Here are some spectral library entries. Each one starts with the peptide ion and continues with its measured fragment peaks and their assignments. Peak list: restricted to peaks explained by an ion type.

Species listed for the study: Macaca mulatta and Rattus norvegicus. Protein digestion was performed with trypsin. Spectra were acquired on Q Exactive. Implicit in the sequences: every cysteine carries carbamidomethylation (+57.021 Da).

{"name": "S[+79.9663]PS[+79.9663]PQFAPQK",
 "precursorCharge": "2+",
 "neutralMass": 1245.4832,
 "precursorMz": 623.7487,
 "msms": [[101.071,7,"imm(Q)"],[129.102,100,"y1-H2O"],[130.086,16,"y1-NH3"],[147.112,43,"y1"],[167.081,18,"b2-H3PO4"],[265.058,9,"b2"],[334.078,20,"b3-H3PO4"],[372.223,66,"y3"],[408.222,22,"y7 2+"],[442.733,7,"y8-H3PO4 2+"],[443.255,21,"y4"],[559.187,15,"b5-H3PO4"],[574.758,6,"p-H3PO4 2+"],[590.328,10,"y5"],[777.301,7,"b7-H3PO4"],[815.436,61,"y7"]]}
Estimated probability: 0.99

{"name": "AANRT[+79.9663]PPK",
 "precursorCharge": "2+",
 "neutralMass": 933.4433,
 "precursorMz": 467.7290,
 "msms": [[70.066,36,"imm(P)"],[84.081,21,"imm(K-NH3)"],[87.056,3,"imm(N)"],[115.087,24,"a2"],[129.102,14,"y1-H2O"],[143.081,17,"b2"],[147.112,7,"y1"],[226.155,14,"y2-H2O"],[244.165,33,"y2"],[297.161,22,"b6-H3PO4 2+"],[323.207,3,"y3-H2O"],[341.218,100,"y3"],[345.689,3,"b7-H3PO4 2+"],[383.219,6,"y7-H3PO4 2+"],[413.225,6,"b4"],[418.740,61,"p-H3PO4 2+"],[496.261,60,"b5-H3PO4"],[593.312,9,"b6-H3PO4"],[594.234,9,"b5"],[694.396,7,"y6-H3PO4"]]}
Estimated probability: 0.99

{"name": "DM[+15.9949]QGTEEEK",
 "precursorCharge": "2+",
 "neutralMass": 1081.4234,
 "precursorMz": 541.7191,
 "msms": [[84.044,8,"imm(E-H2O)"],[84.081,23,"imm(K-NH3)"],[88.039,9,"a1"],[101.070,19,"imm(Q)"],[102.055,9,"imm(E)"],[129.102,46,"y1-H2O"],[130.085,19,"y1-NH3"],[147.112,34,"y1"],[199.070,42,"b2-CH4SO"],[258.143,30,"y2-H2O"],[263.068,61,"b2"],[276.154,44,"y2"],[327.127,22,"b3-CH4SO"],[387.185,21,"y3-H2O"],[405.196,18,"y3"],[509.718,19,"p-CH4SO 2+"],[635.284,19,"y5"],[692.305,100,"y6"],[802.350,28,"y7-H2O"],[803.339,78,"y7-NH3"],[820.362,27,"y7"]]}
Estimated probability: 0.99